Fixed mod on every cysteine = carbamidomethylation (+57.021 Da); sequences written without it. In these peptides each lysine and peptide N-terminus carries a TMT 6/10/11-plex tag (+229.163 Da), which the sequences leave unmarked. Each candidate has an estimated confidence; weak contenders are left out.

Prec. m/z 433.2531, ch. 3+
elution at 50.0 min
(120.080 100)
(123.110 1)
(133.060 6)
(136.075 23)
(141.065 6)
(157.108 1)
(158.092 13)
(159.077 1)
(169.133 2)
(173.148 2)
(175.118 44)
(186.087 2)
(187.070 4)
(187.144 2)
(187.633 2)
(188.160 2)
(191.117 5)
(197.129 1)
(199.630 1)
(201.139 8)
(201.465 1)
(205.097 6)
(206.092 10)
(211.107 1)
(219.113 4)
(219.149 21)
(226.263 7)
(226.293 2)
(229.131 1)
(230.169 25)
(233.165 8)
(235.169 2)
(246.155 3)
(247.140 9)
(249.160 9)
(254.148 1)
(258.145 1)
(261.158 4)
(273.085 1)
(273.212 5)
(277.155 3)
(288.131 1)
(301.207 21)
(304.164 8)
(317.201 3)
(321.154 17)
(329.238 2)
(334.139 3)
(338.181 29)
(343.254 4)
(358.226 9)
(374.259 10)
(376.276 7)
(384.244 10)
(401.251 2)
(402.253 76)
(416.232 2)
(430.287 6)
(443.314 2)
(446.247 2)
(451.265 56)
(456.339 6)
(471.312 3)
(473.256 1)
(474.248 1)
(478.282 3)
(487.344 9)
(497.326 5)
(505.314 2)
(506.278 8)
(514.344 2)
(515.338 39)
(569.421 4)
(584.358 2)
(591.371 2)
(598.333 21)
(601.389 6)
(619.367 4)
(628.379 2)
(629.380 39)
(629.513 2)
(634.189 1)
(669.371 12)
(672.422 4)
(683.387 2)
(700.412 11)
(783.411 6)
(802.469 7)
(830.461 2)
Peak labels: 175.12 y1, 338.18 y2, 451.27 y3, 598.33 y4, 669.37 y5, 783.41 y6, 301.21 b1, 402.25 b2, 515.34 b3, 629.38 b4, 700.41 b5, 157.11 y1-H2O, 158.09 y1-NH3, 321.15 y2-NH3, 384.24 b2-H2O, 497.33 b3-H2O, 683.39 b5-NH3, 830.46 b6-NH3, 273.21 a1, 374.26 a2, 487.34 a3, 601.39 a4, 672.42 a5, 186.09 internal NA, 191.12 internal AF-CO, 219.11 internal AF, 233.17 internal FL-CO, 249.16 internal LY-CO, 261.16 internal FL, 277.16 internal LY, 120.08 immonium F, 136.08 immonium Y, 230.17 tag ion
Best match: ATLNAFLYR (very strong)
Mods: only the fixed ones; Formula: C58[13C]4H97N14[15N]O15; Monoisotopic mass: 1296.7393 Da; Mass error: -1.4 ppm; Intensity explained: 75%; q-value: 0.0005; Neutral mass: 1296.737 Da; Order taken from the database: none

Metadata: The sample comes from Homo sapiens. Conditions of this sample: strain: SaOS-2; material: osteosarcoma cells; tmt mix: MST4 overexpression and empty vector control, three replicates each. Proteolysis was carried out with trypsin. Measured on Orbitrap Fusion (HCD).